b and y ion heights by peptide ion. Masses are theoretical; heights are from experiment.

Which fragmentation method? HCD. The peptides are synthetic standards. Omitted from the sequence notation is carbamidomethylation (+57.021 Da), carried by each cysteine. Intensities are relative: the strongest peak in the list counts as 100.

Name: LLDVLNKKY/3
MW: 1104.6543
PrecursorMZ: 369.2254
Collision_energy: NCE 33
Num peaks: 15
182.08 46 y1
227.18 20 b2
276.66 2 y4++
310.18 100 y2
333.20 27 y5++
342.20 29 b3
382.74 40 y6++
438.27 60 y3
440.25 34 y7++
441.27 4 b4
496.79 16 y8++
552.31 61 y4
665.40 78 y5
764.47 20 y6
879.49 24 y7

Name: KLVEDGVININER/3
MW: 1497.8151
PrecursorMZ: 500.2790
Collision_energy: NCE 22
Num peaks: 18
175.12 7 y1
266.15 4 y4++
304.16 2 y2
323.17 6 y5++
341.25 1 b3
379.71 19 y6++
418.20 27 y3
427.75 2 b8++
484.77 4 b9++
531.29 25 y4
585.32 3 b5
629.33 1 y11++
642.35 33 b6
645.33 75 y5
741.41 100 b7
758.42 19 y6
854.50 13 b8
968.54 11 b9

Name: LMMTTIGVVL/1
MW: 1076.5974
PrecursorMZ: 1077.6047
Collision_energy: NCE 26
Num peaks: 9
245.13 11 b2
376.17 19 b3
477.22 28 b4
500.34 24 y5
578.27 58 b5
691.35 43 b6
748.37 65 b7
847.44 100 b8
946.51 43 b9

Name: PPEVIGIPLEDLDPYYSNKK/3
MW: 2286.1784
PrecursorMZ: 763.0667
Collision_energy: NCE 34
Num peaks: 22
147.11 16 y1
195.11 4 b2
275.21 4 y2
324.16 15 b3
389.25 6 y3
423.22 23 b4
450.23 37 y7++
476.28 14 y4
507.75 4 y8++
536.31 20 b5
593.33 32 b6
639.35 23 y5
706.41 100 b7
791.39 5 y13++
802.41 14 y6
899.46 62 y7
916.55 10 b9
1014.49 14 y8
1127.57 4 y9
1160.62 12 b11
1242.60 5 y10
1371.64 4 y11

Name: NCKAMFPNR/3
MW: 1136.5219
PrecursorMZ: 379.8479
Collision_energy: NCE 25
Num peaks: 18
175.12 88 y1
193.61 24 y3++
237.61 1 b4++
267.15 3 y4++
275.08 4 b2
289.16 8 y2
303.13 1 b5++
368.18 12 y6++
386.21 100 y3
403.18 1 b3
432.23 3 y7++
474.21 7 b4
512.25 4 y8++
533.28 12 y4
605.25 7 b5
664.32 3 y5
735.36 4 y6
752.32 1 b6

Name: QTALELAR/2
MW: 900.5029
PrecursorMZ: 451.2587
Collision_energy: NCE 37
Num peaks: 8
175.12 78 y1
230.11 10 b2
246.16 23 y2
359.24 69 y3
488.28 100 y4
601.37 61 y5
672.40 97 y6
773.45 25 y7

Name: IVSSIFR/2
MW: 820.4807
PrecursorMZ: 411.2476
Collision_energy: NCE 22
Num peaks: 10
175.12 1 y1
213.16 22 b2
300.19 1 b3
305.17 1 y5++
322.19 1 y2
354.71 1 y6++
387.22 1 b4
435.27 2 y3
522.30 5 y4
609.34 100 y5

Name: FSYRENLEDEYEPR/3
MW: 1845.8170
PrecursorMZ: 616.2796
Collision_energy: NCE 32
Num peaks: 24
175.12 10 y1
235.11 15 b2
272.17 100 y2
282.64 2 y4++
399.18 11 b6++
401.21 18 y3
455.72 5 b7++
520.25 3 b8++
554.27 4 b4
564.28 65 y4
577.76 6 b9++
683.31 7 b5
693.32 43 y5
725.33 3 y11++
797.36 58 b6
806.87 36 y12++
808.35 100 y6
850.38 51 y13++
910.44 28 b7
937.39 33 y7
1039.48 11 b8
1050.47 3 y8
1154.51 11 b9
1283.55 6 b10

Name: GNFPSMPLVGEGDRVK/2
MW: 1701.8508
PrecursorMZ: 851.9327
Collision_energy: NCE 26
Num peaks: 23
147.11 2 y1
172.07 16 b2
246.18 2 y2
319.14 14 b3
402.28 6 y3
416.19 1 b4
503.22 2 b5
535.30 6 y10++
574.33 7 y5
634.27 11 b6
644.34 1 y12++
692.87 100 y13++
703.37 2 y6
729.35 1 b14++
760.39 29 y7
766.40 31 y14++
844.40 7 b8
859.46 9 y8
943.47 5 b9
972.55 4 y9
1069.60 79 y10
1287.67 9 y12
1384.73 24 y13

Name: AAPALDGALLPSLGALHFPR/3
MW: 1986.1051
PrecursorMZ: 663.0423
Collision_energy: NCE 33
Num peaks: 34
143.08 6 b2
175.12 6 y1
240.13 12 b3
272.17 12 y2
278.65 5 y4++
311.17 10 b4
335.20 2 y5++
370.71 2 y6++
399.22 6 y7++
419.24 14 y3
424.26 5 b5
455.77 7 y8++
499.28 5 y9++
547.81 79 y10++
556.30 15 y4
604.35 19 y11++
660.89 7 y12++
667.34 4 b8
669.38 9 y5
696.41 2 y13++
724.92 11 y14++
740.42 6 y6
780.43 3 b9
782.44 9 y15++
797.44 30 y7
838.98 9 y16++
874.50 4 y17++
910.53 8 y8
923.02 4 y18++
997.56 13 y9
1077.59 3 b12
1094.61 100 y10
1207.69 10 y11
1320.78 5 y12

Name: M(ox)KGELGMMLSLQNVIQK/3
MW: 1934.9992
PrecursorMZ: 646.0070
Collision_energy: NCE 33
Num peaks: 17
147.11 46 y1
275.17 21 y2
276.14 11 b2
382.18 8 b7++
388.26 38 y3
447.70 5 b8++
462.20 6 b4
547.76 6 b10++
575.29 7 b5
601.37 44 y5
632.31 38 b6
729.43 58 y6
763.35 100 b7
842.51 30 y7
894.39 70 b8
929.54 88 y8
1042.63 23 y9

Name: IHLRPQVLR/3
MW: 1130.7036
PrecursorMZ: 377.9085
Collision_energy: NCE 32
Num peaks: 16
175.12 24 y1
251.15 17 b2
260.67 1 b4++
288.20 6 y2
306.70 7 y5++
364.23 1 b3
384.75 13 y6++
387.27 5 y3
422.76 1 b7++
441.29 100 y7++
509.82 43 y8++
515.33 3 y4
520.34 2 b4
612.38 27 y5
617.39 1 b5
844.52 1 b7

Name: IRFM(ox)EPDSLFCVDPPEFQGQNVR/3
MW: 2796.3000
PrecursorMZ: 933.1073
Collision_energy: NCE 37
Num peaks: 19
175.12 28 y1
274.19 5 y2
388.23 6 y3
496.73 6 b8++
537.77 19 y9++
564.30 5 b4
573.31 22 y5
586.30 51 y10++
693.34 18 b5
693.34 18 y12++
701.37 16 y6
848.44 31 y7
905.42 13 b7
977.48 14 y8
992.45 16 b8
1074.53 47 y9
1105.53 22 b9
1171.59 100 y10
1252.60 9 b10

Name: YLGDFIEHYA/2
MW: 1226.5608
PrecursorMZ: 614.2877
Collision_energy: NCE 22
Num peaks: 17
253.12 3 y2
277.15 36 b2
334.18 4 b3
390.18 5 y3
449.20 8 b4
488.23 1 b8++
519.22 8 y4
532.76 3 y9++
569.76 5 b9++
596.27 3 b5
632.30 7 y5
709.36 2 b6
779.37 9 y6
894.40 6 y7
951.42 100 y8
975.46 4 b8
1064.50 9 y9